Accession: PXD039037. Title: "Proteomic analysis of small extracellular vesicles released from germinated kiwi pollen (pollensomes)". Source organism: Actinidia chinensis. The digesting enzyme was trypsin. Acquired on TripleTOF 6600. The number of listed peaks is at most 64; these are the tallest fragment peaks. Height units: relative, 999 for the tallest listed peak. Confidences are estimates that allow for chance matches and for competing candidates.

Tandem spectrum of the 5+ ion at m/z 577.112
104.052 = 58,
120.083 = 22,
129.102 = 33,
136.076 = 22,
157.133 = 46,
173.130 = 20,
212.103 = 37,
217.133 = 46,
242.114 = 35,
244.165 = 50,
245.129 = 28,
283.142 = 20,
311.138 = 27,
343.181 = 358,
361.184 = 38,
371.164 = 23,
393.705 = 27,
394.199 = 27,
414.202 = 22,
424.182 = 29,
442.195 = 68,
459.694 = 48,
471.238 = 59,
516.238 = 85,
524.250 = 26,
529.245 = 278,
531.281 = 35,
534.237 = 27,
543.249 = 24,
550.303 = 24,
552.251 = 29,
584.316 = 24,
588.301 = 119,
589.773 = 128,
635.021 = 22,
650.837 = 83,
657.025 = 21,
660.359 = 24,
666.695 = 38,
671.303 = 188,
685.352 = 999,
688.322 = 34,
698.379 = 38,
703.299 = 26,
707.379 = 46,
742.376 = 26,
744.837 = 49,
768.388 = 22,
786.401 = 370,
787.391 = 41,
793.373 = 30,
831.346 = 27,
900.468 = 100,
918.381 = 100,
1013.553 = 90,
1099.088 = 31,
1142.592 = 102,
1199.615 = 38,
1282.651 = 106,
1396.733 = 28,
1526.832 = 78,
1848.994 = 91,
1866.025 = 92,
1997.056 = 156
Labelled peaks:
| m/z | ion |
|---|---|
| 244.165 | y2 |
| 531.281 | y5 |
| 588.301 | y6 |
| 685.352 | y7 |
| 343.181 | y7^2 |
| 786.401 | y8 |
| 393.705 | y8^2 |
| 414.202 | b4 |
| 688.322 | b6 |
| 787.391 | b7 |
| 394.199 | b7^2 |
| 900.468 | b8 |
| 1013.553 | b9 |
| 1142.592 | b10 |
| 1199.615 | b11 |
| 650.837 | b12^2 |
| 707.379 | b13^2 |
| 1526.832 | b14 |
| 1866.025 | b17 |
| 1997.056 | b18 |
| 1099.088 | b20^2 |
| 129.102 | y1-H2O |
| 768.388 | y8-H2O |
| 534.237 | b5-NH3 |
| 671.303 | b6-NH3 |
| 1282.651 | b12-H2O |
| 1396.733 | b13-NH3 |
| 698.379 | b13-H2O^2 |
| 1848.994 | b17-NH3 |
| 157.133 | a2 |
| 212.103 | internal PN |
| 242.114 | internal PGS |
| 442.195 | internal PGSEA |
| 471.238 | internal KPNM |
| 104.052 | immonium M |
First choice: ALNDHHVLLEGTLLKPNMVTPGSEAPK
Probability correct: 99%
PTMs: none
Monoisotopic mass: 2880.5168 Da
Bond coverage: 17 of 26
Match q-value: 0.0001
Protein: Fructose-bisphosphate aldolase (CEY00_Acc08433, A0A2R6R7U0)
Position in protein: 211-237
Species: Actinidia chinensis